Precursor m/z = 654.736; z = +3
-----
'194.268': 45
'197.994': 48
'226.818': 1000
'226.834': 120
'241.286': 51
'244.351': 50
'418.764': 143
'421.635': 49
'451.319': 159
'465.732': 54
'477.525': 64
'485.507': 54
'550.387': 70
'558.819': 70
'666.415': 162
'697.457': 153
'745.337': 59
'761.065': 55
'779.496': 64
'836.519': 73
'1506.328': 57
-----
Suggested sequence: [TMTpro]-ITFIGAGSTIFVK[TMTpro] 0.99
Modifications: a TMTpro tag on the N-terminus and a TMTpro tag on K13
Chemical formula: C81[13C]14H154N16[15N]4O23
Matched intensity: 26%
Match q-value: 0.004
Neutral mass: 1961.186 Da
Residues whose order the peaks leave open: I1-F3, A6-I10
Peak annotations:
y1	451.319
y2	550.387
b3	666.415
y3	697.457
b4	779.496
b5	836.519

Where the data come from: For digestion, trypsin was used. Mass spectrometer: Orbitrap Fusion Lumos.